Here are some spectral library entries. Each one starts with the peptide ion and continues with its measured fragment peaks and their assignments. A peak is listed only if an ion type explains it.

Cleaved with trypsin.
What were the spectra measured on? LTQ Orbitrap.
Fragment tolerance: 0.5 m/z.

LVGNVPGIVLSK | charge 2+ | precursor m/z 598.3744
185.2 ... 53 "a2"
367.2 ... 81 "b4-17"
384.2 ... 87 "b4"
446.3 ... 109 "y4"
466.2 ... 198 "b5-17"
467.2 ... 68 "b5-17+i"
483.3 ... 334 "b5"
484.3 ... 120 "b5+i"
562.4 ... 111 "b6-18"
580.2 ... 398 "b6"
589.1 ... 1000 "prec-18^2"
695.5 ... 47 "y7-18"
713.4 ... 941 "y7"
714.4 ... 268 "y7+i"
812.5 ... 142 "y8"
849.5 ... 48 "b9"
926.6 ... 46 "y9"
983.6 ... 518 "y10"
984.6 ... 222 "y10+i"
Estimated confidence: confident